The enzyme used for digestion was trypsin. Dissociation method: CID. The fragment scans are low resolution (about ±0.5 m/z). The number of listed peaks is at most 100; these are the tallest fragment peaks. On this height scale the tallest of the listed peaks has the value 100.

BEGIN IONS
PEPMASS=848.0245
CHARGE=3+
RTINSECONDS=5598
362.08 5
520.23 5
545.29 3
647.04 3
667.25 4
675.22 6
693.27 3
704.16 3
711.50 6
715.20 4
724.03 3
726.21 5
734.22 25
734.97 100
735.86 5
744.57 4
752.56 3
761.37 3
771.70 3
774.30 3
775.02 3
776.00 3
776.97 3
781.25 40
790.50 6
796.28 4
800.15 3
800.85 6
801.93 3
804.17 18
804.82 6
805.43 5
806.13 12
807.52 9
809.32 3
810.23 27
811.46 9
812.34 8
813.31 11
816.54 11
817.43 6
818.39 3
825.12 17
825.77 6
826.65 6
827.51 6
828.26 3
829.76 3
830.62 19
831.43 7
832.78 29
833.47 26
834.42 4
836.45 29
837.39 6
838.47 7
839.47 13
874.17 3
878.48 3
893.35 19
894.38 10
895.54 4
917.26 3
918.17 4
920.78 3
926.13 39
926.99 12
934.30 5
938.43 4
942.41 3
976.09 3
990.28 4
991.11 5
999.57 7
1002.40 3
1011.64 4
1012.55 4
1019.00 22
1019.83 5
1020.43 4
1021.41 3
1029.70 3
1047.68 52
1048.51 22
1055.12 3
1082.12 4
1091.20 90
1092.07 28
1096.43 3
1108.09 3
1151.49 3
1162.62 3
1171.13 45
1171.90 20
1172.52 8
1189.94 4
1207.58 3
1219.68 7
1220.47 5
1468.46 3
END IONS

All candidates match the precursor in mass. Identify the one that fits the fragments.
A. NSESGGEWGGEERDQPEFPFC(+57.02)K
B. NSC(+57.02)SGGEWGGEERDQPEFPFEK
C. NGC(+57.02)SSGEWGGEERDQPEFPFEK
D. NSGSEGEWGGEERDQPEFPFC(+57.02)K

B, that is, NSC(+57.02)SGGEWGGEERDQPEFPFEK. Ion matches (b and y): 4 for A, 24 for B, 20 for C and 4 for D.

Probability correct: 99%
Peak assignments: 1091.20: y19 2+; 1047.68: y18 2+; 1171.13: y20 2+; 781.25: y20 3+; 926.13: y15 2+; 832.78: y14 2+; 810.23: y21 3+; 1019.00: y17 2+; 893.35: y7; 804.17: y13 2+ or y21-H2O 3+; 825.12: b15 2+; 816.54: b15-H2O 2+; 894.38: y7 iso1; 711.50: y11 2+; 520.23: y4; 362.08: b3; 938.43: b17 2+; 667.25: y5; 776.00: y12 2+; 761.37: b14 2+